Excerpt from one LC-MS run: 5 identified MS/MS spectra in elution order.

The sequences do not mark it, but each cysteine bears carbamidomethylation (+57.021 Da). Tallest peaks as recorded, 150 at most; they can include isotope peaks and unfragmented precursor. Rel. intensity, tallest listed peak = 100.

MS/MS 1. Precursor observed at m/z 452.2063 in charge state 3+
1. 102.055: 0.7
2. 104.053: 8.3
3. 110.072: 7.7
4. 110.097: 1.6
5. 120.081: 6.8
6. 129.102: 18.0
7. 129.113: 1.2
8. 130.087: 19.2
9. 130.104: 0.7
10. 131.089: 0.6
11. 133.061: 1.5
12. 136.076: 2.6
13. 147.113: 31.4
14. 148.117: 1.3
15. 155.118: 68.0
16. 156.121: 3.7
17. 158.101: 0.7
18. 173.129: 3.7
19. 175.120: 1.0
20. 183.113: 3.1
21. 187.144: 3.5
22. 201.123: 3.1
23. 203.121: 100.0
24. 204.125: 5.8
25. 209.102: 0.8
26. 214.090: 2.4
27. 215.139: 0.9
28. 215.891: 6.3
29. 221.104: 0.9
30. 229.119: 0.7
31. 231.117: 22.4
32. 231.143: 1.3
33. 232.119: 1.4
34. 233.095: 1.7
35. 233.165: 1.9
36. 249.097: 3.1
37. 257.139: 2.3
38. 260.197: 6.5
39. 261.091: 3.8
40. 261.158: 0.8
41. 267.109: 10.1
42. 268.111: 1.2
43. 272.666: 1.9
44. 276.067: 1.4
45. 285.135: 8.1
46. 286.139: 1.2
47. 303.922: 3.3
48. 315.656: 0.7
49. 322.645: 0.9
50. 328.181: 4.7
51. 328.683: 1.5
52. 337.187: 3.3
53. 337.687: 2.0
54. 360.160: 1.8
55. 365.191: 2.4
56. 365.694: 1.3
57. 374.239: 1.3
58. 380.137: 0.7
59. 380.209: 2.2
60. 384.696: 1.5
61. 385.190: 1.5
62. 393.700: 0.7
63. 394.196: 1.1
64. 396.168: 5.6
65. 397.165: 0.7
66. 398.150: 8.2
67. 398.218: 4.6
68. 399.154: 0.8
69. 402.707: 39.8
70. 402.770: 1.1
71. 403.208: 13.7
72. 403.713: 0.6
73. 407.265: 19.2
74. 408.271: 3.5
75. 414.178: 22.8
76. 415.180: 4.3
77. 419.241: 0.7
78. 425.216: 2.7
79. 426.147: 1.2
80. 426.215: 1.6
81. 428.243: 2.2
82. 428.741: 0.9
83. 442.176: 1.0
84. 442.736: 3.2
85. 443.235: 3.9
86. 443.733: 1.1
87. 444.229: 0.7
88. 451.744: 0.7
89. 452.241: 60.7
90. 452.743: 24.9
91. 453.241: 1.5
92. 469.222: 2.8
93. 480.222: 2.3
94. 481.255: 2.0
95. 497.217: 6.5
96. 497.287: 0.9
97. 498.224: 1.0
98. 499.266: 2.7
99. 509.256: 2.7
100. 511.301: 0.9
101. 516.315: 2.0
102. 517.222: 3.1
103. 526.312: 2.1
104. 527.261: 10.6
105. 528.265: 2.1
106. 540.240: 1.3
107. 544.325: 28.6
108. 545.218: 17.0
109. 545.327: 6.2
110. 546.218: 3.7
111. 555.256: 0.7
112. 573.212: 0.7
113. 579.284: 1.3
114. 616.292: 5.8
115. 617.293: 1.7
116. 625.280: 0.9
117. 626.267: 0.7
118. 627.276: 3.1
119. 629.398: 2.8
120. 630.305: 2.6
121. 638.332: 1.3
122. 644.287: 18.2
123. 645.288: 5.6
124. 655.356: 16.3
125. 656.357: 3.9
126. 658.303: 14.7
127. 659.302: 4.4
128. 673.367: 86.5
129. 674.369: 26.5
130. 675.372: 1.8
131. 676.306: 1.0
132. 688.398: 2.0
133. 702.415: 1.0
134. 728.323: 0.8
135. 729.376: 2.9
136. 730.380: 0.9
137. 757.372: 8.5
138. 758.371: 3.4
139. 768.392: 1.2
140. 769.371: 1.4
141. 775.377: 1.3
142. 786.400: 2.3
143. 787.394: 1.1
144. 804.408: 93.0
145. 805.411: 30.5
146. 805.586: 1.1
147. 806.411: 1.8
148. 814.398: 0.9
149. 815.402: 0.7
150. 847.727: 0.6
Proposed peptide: HADGVFTSDYSR (fairly high)
Modified residues: none
Backbone bonds with an ion: 7 of 11
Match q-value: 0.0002
Protein match: VIP peptides (Vip, P32648)
Location: 81-92
Annotated peaks: 110.072 -> immonium H; 120.081 -> immonium F; 129.113 -> immonium R; 136.076 -> immonium Y; 175.120 -> y1; 209.102 -> b2; 425.216 -> y3; 426.215 -> y3+i; 480.222 -> b5; 540.240 -> y4; 627.276 -> y5; 728.323 -> y6
Probable second peptide in the scan: VMEHFIK, 2+, precursor 452.24. Ions: 147.113 -> y1; 231.117 -> b2; 260.197 -> y2; 360.160 -> b3; 407.265 -> y3; 497.217 -> b4; 544.325 -> y4; 644.287 -> b5; 673.367 -> y5; 757.372 -> b6; 804.408 -> y6

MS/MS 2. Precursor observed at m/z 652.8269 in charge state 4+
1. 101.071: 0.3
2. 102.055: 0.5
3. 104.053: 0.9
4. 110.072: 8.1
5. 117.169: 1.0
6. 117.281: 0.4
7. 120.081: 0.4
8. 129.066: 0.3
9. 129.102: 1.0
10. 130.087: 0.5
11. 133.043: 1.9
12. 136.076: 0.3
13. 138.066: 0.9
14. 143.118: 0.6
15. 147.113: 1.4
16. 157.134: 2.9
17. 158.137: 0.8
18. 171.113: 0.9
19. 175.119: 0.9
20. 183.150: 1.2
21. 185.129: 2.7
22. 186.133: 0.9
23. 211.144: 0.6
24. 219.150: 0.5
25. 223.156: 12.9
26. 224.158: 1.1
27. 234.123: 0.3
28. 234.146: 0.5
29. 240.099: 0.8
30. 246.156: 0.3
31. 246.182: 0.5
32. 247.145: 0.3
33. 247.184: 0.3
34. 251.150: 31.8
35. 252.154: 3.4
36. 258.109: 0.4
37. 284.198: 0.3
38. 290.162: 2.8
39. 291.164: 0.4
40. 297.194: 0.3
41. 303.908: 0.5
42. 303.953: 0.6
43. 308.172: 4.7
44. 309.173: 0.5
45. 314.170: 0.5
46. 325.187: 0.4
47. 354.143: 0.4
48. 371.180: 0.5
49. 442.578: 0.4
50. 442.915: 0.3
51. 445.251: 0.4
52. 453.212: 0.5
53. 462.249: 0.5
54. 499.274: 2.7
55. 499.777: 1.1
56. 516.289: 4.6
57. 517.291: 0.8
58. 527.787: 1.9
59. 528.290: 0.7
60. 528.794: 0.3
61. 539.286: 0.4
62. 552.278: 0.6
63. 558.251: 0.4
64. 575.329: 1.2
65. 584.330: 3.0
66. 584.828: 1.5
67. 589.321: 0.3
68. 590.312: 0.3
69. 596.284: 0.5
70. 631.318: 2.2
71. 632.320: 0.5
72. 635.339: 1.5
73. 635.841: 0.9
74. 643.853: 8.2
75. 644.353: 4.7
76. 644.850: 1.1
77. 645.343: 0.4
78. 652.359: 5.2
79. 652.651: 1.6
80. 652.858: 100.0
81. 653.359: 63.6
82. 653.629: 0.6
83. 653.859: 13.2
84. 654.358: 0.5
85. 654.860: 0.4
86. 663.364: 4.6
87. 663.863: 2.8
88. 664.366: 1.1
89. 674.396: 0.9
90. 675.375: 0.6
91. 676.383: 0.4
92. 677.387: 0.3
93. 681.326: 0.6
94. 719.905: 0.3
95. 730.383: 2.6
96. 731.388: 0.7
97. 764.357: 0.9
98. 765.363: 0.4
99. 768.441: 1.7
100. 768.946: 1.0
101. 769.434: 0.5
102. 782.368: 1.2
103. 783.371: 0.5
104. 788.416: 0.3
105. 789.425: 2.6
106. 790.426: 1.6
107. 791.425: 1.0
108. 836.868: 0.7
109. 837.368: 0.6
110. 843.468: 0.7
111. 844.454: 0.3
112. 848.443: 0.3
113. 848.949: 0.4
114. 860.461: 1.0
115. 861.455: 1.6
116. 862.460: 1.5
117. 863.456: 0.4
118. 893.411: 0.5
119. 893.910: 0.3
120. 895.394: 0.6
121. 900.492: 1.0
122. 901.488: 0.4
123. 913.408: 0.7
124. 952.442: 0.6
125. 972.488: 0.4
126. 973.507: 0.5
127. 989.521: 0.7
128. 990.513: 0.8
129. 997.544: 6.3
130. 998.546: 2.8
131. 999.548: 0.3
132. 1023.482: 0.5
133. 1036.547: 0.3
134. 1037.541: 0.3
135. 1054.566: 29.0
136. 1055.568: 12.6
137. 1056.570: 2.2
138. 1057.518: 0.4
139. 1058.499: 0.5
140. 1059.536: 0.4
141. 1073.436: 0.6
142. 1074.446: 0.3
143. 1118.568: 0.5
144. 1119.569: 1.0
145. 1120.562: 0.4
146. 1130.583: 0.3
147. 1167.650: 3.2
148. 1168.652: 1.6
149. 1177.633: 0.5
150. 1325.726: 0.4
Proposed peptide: SHEVVETMCPLPTATTGNVHTAKK (fairly high)
Modified residues: only the fixed ones
Backbone bonds with an ion: 10 of 23
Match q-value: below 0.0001
Protein match: KN motif and ankyrin repeat domain-containing protein 2 (Kank2, Q8BX02)
Location: 383-406
Annotated peaks: 102.055 -> immonium E; 104.053 -> immonium M; 110.072 -> immonium H; 129.102 -> y1-H2O; 130.087 -> y1-NH3; 133.043 -> immonium C(cam); 147.113 -> y1; 354.143 -> b3; 442.578 -> y13^3; 442.915 -> y13^3+i; 453.212 -> b4; 552.278 -> b5; 663.364 -> y13^2; 663.863 -> y13^2+i; 664.366 -> y13^2+2i; 681.326 -> b6; 719.905 -> y14^2; 764.357 -> b7-H2O; 765.363 -> b7-H2O+i; 768.441 -> y15^2; 768.946 -> y15^2+i; 782.368 -> b7; 783.371 -> b7+i; 848.443 -> y16^2; 848.949 -> y16^2+i; 895.394 -> b8-H2O; 913.408 -> b8; 1073.436 -> b9; 1074.446 -> b9+i; 1119.569 -> y21-NH3^2; 1325.726 -> y13

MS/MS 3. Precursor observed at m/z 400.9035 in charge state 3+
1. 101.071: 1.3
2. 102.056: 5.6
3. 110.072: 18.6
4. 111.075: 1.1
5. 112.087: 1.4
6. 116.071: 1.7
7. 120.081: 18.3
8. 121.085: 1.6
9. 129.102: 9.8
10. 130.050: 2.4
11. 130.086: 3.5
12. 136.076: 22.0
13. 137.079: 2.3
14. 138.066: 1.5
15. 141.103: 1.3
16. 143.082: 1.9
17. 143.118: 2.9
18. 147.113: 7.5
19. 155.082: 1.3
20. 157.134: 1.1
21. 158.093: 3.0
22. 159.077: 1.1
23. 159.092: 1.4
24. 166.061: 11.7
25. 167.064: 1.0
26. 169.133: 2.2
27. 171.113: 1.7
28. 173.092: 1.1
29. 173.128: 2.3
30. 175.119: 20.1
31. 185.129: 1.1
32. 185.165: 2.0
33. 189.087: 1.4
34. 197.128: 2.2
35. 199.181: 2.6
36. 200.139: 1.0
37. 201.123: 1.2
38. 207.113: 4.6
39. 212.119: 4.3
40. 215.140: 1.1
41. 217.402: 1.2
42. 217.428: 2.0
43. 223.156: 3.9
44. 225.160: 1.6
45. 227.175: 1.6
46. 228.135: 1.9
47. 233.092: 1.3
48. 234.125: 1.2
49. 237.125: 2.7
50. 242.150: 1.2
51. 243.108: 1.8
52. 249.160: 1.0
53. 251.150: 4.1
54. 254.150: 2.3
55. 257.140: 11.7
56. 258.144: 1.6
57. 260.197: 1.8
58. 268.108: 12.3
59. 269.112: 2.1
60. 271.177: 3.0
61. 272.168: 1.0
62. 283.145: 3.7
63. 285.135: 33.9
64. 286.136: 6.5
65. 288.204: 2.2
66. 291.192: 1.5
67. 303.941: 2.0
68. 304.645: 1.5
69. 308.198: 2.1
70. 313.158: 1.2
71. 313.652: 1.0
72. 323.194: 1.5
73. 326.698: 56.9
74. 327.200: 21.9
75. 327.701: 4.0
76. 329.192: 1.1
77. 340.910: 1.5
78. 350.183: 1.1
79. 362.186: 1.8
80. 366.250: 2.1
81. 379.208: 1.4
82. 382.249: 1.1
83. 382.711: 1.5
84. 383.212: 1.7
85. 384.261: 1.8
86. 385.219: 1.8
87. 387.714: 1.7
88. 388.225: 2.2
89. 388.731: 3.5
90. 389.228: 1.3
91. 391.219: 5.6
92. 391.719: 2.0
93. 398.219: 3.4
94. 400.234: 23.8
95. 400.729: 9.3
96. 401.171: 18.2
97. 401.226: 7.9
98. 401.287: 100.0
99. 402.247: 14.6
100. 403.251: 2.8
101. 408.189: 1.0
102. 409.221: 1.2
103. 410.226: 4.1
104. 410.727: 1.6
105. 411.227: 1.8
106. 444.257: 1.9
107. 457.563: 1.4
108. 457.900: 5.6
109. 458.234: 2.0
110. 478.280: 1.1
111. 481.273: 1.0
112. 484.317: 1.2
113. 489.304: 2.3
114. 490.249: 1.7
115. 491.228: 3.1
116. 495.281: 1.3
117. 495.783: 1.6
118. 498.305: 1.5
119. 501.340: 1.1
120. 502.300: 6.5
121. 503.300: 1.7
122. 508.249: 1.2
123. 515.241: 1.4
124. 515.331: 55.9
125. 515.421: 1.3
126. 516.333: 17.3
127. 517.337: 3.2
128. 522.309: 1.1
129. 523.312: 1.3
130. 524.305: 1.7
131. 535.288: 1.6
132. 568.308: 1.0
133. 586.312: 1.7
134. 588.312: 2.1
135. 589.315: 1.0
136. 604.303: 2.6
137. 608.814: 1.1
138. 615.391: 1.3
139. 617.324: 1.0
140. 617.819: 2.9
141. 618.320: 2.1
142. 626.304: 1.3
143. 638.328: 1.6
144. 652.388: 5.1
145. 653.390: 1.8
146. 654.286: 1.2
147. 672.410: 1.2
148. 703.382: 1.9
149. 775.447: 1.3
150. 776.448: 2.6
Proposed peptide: GKELTGLGNALK (fairly high)
Modified residues: none
Backbone bonds with an ion: 5 of 11
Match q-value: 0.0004
Protein match: Very long-chain specific acyl-CoA dehydrogenase, mitochondrial (Acadvl, P50544)
Location: 482-493
Annotated peaks: 102.056 -> immonium E; 129.102 -> y1-H2O; 130.086 -> y1-NH3; 147.113 -> y1; 260.197 -> y2; 308.198 -> y6^2; 502.300 -> y5; 503.300 -> y5+i; 568.308 -> b6-H2O; 586.312 -> b6; 615.391 -> y6; 672.410 -> y7

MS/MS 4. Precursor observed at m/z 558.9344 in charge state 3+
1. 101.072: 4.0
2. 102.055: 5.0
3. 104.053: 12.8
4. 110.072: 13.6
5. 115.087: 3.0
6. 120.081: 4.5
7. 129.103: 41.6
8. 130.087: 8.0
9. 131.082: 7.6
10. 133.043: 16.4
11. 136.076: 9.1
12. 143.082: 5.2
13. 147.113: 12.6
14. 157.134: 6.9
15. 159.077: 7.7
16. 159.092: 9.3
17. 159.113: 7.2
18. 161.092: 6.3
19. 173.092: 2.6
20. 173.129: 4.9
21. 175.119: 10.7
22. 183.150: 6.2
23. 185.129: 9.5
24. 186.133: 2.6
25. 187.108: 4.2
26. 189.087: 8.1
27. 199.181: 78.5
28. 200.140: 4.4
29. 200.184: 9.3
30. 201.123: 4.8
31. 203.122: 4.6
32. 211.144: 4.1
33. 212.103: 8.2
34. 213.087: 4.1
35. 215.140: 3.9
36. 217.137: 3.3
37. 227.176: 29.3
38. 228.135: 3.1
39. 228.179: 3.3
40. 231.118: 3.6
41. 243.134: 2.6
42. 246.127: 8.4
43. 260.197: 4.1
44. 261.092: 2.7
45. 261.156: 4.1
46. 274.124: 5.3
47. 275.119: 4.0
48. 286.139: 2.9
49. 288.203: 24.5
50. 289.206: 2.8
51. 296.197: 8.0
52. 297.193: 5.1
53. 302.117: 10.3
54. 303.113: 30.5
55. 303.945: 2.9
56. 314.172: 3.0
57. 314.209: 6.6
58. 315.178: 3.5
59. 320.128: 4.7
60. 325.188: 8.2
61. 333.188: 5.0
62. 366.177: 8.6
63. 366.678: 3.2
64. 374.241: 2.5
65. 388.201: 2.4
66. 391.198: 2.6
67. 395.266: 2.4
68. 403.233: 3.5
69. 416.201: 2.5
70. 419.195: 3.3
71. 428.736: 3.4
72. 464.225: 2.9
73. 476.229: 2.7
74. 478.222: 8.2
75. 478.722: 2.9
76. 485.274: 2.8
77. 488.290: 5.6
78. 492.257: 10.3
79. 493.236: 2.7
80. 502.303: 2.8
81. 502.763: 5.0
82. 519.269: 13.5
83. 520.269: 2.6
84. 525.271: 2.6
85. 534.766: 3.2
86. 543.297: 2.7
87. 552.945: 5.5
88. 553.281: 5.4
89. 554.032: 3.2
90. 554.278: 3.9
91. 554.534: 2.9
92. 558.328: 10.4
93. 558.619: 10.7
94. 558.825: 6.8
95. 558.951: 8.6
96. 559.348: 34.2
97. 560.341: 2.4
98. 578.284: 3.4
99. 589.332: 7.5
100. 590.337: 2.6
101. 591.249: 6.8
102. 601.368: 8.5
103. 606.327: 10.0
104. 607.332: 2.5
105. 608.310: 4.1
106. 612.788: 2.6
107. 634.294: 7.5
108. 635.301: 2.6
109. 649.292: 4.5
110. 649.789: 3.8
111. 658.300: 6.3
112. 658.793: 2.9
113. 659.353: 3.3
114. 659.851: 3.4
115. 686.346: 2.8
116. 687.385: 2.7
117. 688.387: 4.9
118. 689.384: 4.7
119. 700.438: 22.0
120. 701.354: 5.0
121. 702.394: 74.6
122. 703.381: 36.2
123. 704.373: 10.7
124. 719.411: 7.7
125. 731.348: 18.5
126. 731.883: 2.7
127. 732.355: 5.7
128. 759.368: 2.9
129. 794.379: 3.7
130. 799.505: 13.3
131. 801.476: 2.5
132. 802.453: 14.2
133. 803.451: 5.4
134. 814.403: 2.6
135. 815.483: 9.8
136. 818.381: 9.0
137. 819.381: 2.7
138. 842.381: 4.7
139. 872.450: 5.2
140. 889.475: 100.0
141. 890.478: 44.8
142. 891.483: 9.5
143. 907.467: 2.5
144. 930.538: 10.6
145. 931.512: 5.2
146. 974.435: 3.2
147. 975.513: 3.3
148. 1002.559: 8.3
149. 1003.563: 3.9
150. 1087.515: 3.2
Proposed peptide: ASDWKLDQPDWTGR (fairly high)
Modified residues: none
Backbone bonds with an ion: 9 of 13
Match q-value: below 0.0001
Protein match: Adaptin ear-binding coat-associated protein 1 (Necap1, Q9CR95)
Location: 33-46
Annotated peaks: 101.072 -> immonium Q; 131.082 -> a2; 159.077 -> b2; 159.092 -> immonium W; 175.119 -> y1; 315.178 -> y3-H2O; 333.188 -> y3; 366.177 -> y6^2; 366.678 -> y6^2+i; 519.269 -> y4; 520.269 -> y4+i; 608.310 -> y10^2; 634.294 -> y5; 635.301 -> y5+i; 731.348 -> y6; 732.355 -> y6+i; 842.381 -> y7-NH3; 974.435 -> y8; 1087.515 -> y9
Probable second peptide in the scan: TSMVVLNINK, 2+, precursor 559.82. Ions: 147.113 -> y1; 189.087 -> b2; 261.156 -> y2; 320.128 -> b3; 374.241 -> y3; 419.195 -> b4; 601.368 -> y5; 700.438 -> y6; 799.505 -> y7; 930.538 -> y8

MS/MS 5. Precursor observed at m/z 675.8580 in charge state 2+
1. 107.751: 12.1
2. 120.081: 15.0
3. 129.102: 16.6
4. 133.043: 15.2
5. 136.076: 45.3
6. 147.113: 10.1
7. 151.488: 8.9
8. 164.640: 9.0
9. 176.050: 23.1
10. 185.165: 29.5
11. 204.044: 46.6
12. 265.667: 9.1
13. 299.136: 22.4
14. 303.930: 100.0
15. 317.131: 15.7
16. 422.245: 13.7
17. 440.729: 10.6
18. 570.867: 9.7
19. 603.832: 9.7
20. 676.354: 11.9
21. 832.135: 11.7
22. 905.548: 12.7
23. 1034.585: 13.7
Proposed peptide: GCVEEALGFLKK (fairly high)
Modified residues: only the fixed ones
Backbone bonds with an ion: 3 of 11
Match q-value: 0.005
Protein match: Interferon induced protein with tetratricopeptide repeats 1B like 2 (Ifit1bl2, Q3U687)
Location: 263-274
Annotated peaks: 120.081 -> immonium F; 129.102 -> y1-H2O; 133.043 -> immonium C(cam); 147.113 -> y1; 317.131 -> b3; 905.548 -> y8; 1034.585 -> y9

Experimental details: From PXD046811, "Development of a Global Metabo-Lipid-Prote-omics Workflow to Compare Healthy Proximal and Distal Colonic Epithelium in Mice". This sample is of Mus musculus origin. Proximal and distal colonic epithelium of healthy wild-type mice were compared using a combined metabolomics, lipidomics and proteomics workflow. Each colon region was sampled from four mice in three biopsies each. The proteomics data are label-free. The sample: genotype: wild type; health: healthy. The protein sample was treated with trypsin for digestion. Mass spectrometer: Q Exactive HF-X. Fragmentation method: HCD.